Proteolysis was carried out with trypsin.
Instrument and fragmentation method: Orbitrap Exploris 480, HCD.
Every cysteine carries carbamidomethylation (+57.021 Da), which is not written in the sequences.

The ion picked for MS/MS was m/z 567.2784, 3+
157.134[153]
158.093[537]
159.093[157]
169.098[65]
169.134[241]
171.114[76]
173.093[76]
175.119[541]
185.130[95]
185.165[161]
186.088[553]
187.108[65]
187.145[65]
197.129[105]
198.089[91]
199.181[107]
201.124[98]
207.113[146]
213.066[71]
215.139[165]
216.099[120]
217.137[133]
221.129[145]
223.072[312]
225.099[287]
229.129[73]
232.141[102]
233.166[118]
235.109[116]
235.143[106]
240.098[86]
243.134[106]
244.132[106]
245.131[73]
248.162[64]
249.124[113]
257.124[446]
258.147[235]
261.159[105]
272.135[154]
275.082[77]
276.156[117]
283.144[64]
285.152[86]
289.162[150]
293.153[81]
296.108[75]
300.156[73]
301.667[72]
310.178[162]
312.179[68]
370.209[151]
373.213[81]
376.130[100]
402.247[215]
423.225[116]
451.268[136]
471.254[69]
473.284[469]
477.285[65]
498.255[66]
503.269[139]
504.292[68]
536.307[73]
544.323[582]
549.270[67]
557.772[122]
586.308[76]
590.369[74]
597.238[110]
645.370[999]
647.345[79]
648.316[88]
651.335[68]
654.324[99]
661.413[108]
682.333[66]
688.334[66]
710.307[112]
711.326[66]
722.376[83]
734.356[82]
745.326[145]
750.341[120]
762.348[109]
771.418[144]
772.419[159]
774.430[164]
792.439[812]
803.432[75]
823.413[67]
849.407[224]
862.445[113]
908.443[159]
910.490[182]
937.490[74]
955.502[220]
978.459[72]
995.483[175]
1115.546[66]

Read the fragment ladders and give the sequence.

With m/z 567.2784 and charge 3+, the precursor has a neutral mass of 1698.813 Da.

The y-ion series, read from the C-terminus, with a start of 19.018 (water plus a proton):
y1 175.119: +156.101 = R
y2 289.162: +114.043 = N
y3 402.247: +113.085 = L/I
y4 473.284: +71.037 = A
y5 544.323: +71.039 = A
y6 645.370: +101.047 = T
y7 792.439: +147.069 = F
y8 955.502: +163.063 = Y
Subtract the last y ion from the whole peptide (MH+): 744.32 = a gap, left open

b series, read from the N-terminus, beginning at a proton (1.007):
b2 186.088: +185.081 = perhaps A + N, or G + Q (order unknown)
b3 257.124: +71.036 = A
b4 370.209: +113.085 = L/I
b5 471.254: +101.045 = T
b7 745.326: +274.072 = perhaps C(+57.02) + N (order unknown)

Combined: [185.081]ALT[274.072]YFTAALNR. These steps give only the mass of each gap. Mass does not tell L from I, so L stands for either.

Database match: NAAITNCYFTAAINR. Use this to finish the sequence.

Gap 185.081 -> NA (185.080)
Gap 274.072 -> NC[Carbamidomethyl] (274.074)
Whole peptide: calculated 1698.815 Da, measured 1698.813.

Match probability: 99%
Fragment annotation:
AI-CO internal	157.13
a2	158.09
TA internal	173.09
y1	175.12
AI internal	185.13
b2	186.09
IT-CO internal	187.15
IT-H2O internal	197.13
TN-H2O internal	198.09
IT internal	215.14
TN internal	216.10
FT-CO internal	221.13
a3	229.13
b3-NH3	240.10
TAA internal	244.13
FT internal	249.12
b3	257.12
y2-NH3	272.14
NC internal	275.08
y2	289.16
b4	370.21
TNC internal	376.13
y3	402.25
b5	471.25
y4	473.28
y5	544.32
y9-H2O++	549.27
y6	645.37
b7	745.33
y7-H2O	774.43
y7	792.44
y8-H2O	937.49
y8	955.50
Likely interfering peptide: HSWADLFEK, 2+, precursor 566.77. Ions: b2 225.10, y2 276.16, y3 423.23, y4 536.31, y5 651.34, y6 722.38, y8 995.48